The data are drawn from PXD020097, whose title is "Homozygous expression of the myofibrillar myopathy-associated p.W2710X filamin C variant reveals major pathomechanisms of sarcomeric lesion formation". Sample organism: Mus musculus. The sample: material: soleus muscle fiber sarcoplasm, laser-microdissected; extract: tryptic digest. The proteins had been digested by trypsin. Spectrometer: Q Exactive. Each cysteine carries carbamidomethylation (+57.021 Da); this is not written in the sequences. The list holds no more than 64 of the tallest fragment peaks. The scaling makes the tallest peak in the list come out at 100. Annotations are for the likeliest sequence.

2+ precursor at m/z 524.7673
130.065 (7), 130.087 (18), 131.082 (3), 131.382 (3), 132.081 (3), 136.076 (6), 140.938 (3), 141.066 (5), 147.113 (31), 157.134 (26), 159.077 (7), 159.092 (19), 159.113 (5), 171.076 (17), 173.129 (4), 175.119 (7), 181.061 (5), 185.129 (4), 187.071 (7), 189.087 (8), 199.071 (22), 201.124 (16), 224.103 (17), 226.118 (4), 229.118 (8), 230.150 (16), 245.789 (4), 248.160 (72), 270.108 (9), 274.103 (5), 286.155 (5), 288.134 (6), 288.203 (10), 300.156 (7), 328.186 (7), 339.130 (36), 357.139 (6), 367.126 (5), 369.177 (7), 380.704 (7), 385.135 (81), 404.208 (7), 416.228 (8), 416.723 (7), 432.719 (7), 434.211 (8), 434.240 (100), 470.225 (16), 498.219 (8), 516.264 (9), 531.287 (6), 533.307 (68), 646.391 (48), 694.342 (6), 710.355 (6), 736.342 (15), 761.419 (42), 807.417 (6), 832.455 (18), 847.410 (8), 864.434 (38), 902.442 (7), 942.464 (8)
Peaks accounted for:
| m/z | ion |
|---|---|
| 147.11 | y1 +K |
| 248.16 | y2 +T |
| 434.24 | y3 +W |
| 533.31 | y4 +V |
| 646.39 | y5 +L |
| 761.42 | y6 +D |
| 832.46 | y7 +A |
| 130.09 | y1-NH3 |
| 230.15 | y2-H2O |
| 416.23 | y3-H2O |
| 199.07 | b2-H2O |
| 270.11 | b3-H2O |
| 385.14 | b4-H2O |
| 498.22 | b5-H2O |
| 189.09 | a2 |
| 131.08 | internal-SA-CO |
| 141.07 | internal-SA-H2O |
| 159.08 | internal-SA |
| 187.07 | internal-AD |
| 201.12 | internal-DL-CO |
| 229.12 | internal-DL |
| 274.10 | internal-SAD |
| 286.16 | internal-VW |
| 288.13 | internal-WT |
| 300.16 | internal-ADL |
| 328.19 | internal-DLV |
| 159.09 | imm. W |
Leading candidate: ESADLVWTK - very strong
Mods: none; Calculated mass: 1047.5237 Da; Bond coverage: 7 of 8; From protein: Titin (Ttn, A2ASS6); Neutral mass: 1047.520 Da